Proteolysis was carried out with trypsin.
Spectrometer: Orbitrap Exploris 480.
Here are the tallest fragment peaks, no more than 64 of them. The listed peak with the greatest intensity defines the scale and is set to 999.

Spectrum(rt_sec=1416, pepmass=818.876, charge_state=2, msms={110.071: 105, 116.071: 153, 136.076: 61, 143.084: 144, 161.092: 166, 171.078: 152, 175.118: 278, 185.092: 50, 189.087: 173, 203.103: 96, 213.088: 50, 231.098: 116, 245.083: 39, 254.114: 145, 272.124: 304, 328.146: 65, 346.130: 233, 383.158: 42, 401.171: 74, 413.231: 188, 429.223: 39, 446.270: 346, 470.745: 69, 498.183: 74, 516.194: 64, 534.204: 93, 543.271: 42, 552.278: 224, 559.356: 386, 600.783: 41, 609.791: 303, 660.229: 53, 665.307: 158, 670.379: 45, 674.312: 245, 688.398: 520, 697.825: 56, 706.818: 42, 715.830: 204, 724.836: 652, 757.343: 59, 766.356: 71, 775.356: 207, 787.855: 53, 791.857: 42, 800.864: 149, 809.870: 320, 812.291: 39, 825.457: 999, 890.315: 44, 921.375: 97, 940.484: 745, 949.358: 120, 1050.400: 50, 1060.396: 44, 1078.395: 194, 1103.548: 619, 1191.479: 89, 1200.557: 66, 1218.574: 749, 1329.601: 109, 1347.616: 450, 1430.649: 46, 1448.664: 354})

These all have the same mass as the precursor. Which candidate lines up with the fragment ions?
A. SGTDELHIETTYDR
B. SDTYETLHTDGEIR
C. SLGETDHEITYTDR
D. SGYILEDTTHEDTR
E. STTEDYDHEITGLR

E, namely STTEDYDHEITGLR. Count the b and y ions that match: 4 for A, 4 for B, 4 for C, 3 for D and 23 for E.

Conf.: 0.99
Peak labels: 110.07 immonium H | 136.08 immonium Y | 161.09 a2 | 171.08 b2-H2O | 175.12 y1 | 185.09 int. TT-H2O | 189.09 b2 | 203.10 int. TT | 213.09 int. TE-H2O | 231.10 int. TE | 272.12 b3-H2O | 401.17 b4-H2O | 413.23 y7 2+ | 446.27 y4 | 470.75 y8 2+ | 516.19 b5-H2O | 534.20 b5 | 543.27 y9-H2O 2+ | 552.28 y9 2+ | 559.36 y5 | 600.78 y10-H2O 2+ | 609.79 y10 2+ | 665.31 y11-H2O 2+ | 674.31 y11 2+ | 688.40 y6 | 715.83 y12-H2O 2+ | 724.84 y12 2+ | 766.36 y13-H2O 2+ | 775.36 y13 2+ | 809.87 parent-H2O 2+ | 812.29 b7 | 825.46 y7 | 940.48 y8 | 949.36 b8 | 1050.40 a9 | 1078.40 b9 | 1103.55 y9 | 1191.48 b10 | 1200.56 y10-H2O | 1218.57 y10 | 1329.60 y11-H2O | 1347.62 y11 | 1430.65 y12-H2O | 1448.66 y12